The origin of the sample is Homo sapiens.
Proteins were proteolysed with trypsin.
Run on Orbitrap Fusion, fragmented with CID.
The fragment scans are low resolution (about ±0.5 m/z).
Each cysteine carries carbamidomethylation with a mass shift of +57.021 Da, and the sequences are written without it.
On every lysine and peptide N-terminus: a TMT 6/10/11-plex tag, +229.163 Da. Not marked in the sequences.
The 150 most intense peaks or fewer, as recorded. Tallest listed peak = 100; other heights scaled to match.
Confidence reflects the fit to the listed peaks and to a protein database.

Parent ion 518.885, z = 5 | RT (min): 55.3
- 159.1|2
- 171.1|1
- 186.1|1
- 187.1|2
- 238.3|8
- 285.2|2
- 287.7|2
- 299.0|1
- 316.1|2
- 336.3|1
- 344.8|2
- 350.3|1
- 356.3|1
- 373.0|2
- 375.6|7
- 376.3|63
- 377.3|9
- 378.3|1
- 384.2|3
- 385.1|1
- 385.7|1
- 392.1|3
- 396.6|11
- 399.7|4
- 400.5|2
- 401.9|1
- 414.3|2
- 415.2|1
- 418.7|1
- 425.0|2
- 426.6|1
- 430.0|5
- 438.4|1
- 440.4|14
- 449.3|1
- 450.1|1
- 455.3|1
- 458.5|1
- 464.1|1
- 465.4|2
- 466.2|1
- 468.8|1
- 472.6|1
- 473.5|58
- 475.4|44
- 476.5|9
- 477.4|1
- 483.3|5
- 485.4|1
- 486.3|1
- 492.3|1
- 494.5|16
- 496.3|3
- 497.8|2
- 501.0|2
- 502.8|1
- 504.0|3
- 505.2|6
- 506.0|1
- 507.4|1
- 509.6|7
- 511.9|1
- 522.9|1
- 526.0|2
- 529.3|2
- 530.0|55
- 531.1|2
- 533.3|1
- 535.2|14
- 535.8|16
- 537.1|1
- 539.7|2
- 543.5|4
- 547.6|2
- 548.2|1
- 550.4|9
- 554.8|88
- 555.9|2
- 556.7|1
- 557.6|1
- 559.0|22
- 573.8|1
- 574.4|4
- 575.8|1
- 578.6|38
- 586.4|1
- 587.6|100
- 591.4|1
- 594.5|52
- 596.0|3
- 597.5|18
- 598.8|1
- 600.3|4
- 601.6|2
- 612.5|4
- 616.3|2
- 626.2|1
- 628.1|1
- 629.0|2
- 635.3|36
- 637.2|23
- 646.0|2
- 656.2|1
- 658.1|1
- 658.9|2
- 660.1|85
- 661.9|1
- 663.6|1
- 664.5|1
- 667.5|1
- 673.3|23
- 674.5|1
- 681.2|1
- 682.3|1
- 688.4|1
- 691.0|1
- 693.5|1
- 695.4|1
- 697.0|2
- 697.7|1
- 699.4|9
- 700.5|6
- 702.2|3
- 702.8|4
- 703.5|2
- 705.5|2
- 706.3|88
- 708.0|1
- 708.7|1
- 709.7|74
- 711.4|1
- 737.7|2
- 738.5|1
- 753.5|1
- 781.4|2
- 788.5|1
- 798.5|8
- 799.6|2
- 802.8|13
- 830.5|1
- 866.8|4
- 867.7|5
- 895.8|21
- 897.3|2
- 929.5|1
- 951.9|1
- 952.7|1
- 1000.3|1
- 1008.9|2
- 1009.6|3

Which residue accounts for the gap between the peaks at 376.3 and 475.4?
Gap 99.1: valine (V), residue mass 99.1.

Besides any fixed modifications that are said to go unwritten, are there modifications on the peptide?
Affirmative: oxidation on M2.

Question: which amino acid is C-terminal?
Lysine, symbol K.

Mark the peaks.
y2^2 = 238.3, y3^2 = 287.7, y4^2 = 344.8, y1 = 376.3, y1 M+1 = 377.3, y2 = 475.4, y2 M+1 = 476.5, y7^2 = 494.5, b8^2 = 559.0, y3 = 574.4, y8^2 = 587.6, b9^2 = 594.5, y9^2 = 637.2, b10^2 = 660.1, b11^2 = 709.7, b12^2 = 802.8, b13^2 = 866.8, b14^2 = 895.8

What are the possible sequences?
YM(ox)HSGPVVAMVWEGLNVVK (prob. 95%)

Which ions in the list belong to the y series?
y1, y2, y3, y4, y7, y8 and y9.

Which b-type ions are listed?
b8, b9, b10, b11, b12, b13 and b14.